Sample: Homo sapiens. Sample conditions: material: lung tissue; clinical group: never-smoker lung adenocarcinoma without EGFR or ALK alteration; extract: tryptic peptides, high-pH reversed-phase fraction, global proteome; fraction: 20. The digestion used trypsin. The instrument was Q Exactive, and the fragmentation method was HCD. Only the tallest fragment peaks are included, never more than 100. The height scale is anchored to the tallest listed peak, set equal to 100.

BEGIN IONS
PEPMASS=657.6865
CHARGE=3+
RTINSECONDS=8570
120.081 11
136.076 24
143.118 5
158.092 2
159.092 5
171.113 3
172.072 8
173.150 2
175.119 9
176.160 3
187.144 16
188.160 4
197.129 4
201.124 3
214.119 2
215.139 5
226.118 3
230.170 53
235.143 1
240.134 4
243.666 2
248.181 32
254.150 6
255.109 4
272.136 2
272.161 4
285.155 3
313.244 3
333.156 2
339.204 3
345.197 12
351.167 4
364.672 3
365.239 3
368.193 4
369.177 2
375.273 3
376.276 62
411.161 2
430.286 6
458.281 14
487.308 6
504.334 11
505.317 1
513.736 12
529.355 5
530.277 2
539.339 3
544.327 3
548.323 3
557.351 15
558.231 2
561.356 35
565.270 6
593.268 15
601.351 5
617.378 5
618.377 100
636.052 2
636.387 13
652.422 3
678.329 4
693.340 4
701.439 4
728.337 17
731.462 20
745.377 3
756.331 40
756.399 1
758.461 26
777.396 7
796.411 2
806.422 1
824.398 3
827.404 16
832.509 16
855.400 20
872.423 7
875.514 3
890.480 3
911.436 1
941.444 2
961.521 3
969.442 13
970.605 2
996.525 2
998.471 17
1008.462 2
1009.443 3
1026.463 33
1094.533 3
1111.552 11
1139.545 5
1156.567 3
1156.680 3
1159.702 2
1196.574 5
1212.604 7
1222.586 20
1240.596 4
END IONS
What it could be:
1. DRSSFYVNGLTLGGQK[+229.1629] | 0.99
PTMs: a TMT 6/10/11-plex tag on K16
Chemical formula: C84[13C]4H140N23[15N]O27
Monoisotopic mass: 1970.0424 Da
Precursor error: -2.4 ppm
Explained intensity: 70%
Backbone bonds with an ion: 12 of 15
Source protein: Profilin-1 (PFN1, P07737)
Residues: 55-70
Species: Homo sapiens
Precursor neutral mass: 1970.038 Da
Peak annotations:
y4 618.377
y1 376.276
intact tag 230.170
b6 756.331
y3 561.356
b9 1026.463
Y immonium 136.076
b7 855.400
y5 731.462
b11-H2O 1222.586
a9 998.471
a6 728.337
internal LT-CO 187.144
a7 827.404
y6 832.509
b5 593.268
b8 969.442
b9²⁺ 513.736
F immonium 120.081
y2 504.334
a10 1111.552
internal NG 172.072
a11 1212.604
y2-NH3 487.308
internal GLT-H2O 254.150
a5 565.270
internal LT 215.139
b10 1139.545
y4-NH3 601.351
internal GL-CO 143.118
b2-NH3 255.109
internal LT-H2O 197.129
b11 1240.596
internal GLT 272.161
y3-NH3 544.327
internal GL 171.113
internal NGL 285.155
b9-NH3 1009.443
internal VN 214.119
b2 272.136
a8 941.444
b9-H2O 1008.462